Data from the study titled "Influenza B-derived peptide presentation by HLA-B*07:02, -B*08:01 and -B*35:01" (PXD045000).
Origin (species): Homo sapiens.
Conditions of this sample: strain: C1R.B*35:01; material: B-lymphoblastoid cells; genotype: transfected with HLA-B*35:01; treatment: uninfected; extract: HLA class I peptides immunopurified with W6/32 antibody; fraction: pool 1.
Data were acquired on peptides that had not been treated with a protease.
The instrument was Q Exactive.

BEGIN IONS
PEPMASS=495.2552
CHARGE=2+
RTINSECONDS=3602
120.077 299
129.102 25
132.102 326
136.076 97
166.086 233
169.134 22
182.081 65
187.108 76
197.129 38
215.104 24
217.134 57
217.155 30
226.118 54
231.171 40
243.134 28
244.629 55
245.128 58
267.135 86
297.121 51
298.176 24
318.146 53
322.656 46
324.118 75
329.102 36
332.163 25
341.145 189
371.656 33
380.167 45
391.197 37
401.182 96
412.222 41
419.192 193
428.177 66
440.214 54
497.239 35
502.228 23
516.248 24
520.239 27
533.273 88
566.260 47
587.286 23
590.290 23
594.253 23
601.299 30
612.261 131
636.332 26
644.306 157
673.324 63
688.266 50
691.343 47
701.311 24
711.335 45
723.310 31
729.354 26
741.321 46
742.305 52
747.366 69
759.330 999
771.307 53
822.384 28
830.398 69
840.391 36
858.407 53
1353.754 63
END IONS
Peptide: FPSSPQDVL
Assignment confidence: 0.90
Other possibilities: PFSSPQDVL - 0.05
Modifications: none; Molecular formula: C45H68N10O15; Monoisotopic mass: 988.4866 Da; Matched intensity: 56%; Cleavages seen: 7 of 8; Observed mass: 988.496 Da
Fragment ions, assuming the first: y1 = 132.102, DV-CO internal = 187.108, DV internal = 215.104, a2 = 217.134, PQ internal = 226.118, y2 = 231.171, b2 = 245.128, b3 = 332.163, PQD internal = 341.145, a4 = 391.197, b4-H2O = 401.182, b4 = 419.192, SPQD internal = 428.177, PQDV internal = 440.214, PSSPQ internal = 497.239, b5 = 516.248, PSSPQD internal = 612.261, b6 = 644.306, b7-H2O = 741.321, b7-NH3 = 742.305, b7 = 759.330, b8-H2O = 840.391, b8 = 858.407